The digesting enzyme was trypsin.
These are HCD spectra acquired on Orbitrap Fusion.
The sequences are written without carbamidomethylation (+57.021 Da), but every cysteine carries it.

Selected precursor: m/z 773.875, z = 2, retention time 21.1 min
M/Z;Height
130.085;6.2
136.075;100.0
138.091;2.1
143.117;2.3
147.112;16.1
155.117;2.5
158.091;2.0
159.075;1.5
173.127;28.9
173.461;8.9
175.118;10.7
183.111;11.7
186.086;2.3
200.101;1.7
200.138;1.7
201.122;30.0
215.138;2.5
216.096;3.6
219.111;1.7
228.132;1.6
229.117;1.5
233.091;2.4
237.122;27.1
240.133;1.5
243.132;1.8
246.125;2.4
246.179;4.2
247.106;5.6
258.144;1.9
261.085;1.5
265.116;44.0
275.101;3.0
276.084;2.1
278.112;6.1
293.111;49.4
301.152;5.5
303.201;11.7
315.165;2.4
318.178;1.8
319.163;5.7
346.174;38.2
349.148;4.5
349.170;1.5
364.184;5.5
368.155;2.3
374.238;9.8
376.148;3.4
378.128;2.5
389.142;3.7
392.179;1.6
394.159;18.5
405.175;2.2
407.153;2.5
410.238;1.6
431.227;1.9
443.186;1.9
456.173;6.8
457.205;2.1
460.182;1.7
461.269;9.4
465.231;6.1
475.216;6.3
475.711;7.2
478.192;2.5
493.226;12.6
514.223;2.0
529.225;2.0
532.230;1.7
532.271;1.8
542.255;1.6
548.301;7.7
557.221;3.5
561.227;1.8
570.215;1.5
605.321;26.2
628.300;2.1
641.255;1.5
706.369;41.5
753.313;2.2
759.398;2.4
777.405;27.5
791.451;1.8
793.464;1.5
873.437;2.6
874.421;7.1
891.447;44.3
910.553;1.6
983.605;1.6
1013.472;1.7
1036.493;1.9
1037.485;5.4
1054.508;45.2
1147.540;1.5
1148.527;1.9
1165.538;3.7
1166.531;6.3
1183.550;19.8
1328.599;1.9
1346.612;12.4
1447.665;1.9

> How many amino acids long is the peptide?
Residues: 15.

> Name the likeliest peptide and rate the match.
VTYEYNATGSSAGVK
Posterior probability: 0.99
Lower-ranked matches: none

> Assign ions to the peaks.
[(136.075, "Imm-Y"), (293.111, "int. YE"), (1054.508, "y11"), (891.447, "y10"), (265.116, "int. TY"), (706.369, "y8"), (346.174, "b3-H2O"), (201.122, "b2"), (173.127, "a2"), (777.405, "y9"), (237.122, "int. TY-CO"), (605.321, "y7"), (1183.550, "y12"), (394.159, "int. TYE"), (147.112, "y1"), (493.226, "b4"), (1346.612, "y13"), (183.111, "b2-H2O"), (303.201, "y3"), (374.238, "y4"), (461.269, "y5"), (548.301, "y6"), (874.421, "y10-NH3"), (456.173, "int. YEY"), (475.216, "b4-H2O"), (1166.531, "y12-NH3"), (130.085, "y1-NH3"), (465.231, "a4"), (278.112, "int. YN"), (247.106, "int. TY-H2O"), (364.184, "b3"), (1037.485, "y11-NH3"), (349.148, "int. YNA"), (246.179, "y2"), (1165.538, "y12-H2O"), (389.142, "int. EYN-H2O"), (216.096, "int. SAG"), (557.221, "int. TYEY"), (376.148, "int. TYE-H2O"), (275.101, "int. YE-H2O"), (873.437, "y10-H2O"), (407.153, "int. EYN"), (478.192, "int. EYNA"), (759.398, "y9-H2O"), (315.165, "int. SAGV"), (186.086, "int. NA"), (158.091, "int. NA-CO"), (1036.493, "y11-H2O"), (1328.599, "y13-H2O"), (1447.665, "y14"), (228.132, "int. AGV"), (159.075, "int. TG"), (570.215, "int. YEYN")]

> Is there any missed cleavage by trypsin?
No site was missed.

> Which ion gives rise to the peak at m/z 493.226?
Assignment for m/z 493.226: b4, i.e. the first 4 residues (VTYE), charge 1+.

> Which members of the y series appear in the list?
y1, y2, y3, y4, y5, y6, y7, y8, y9, y10, y11, y12, y13 and y14.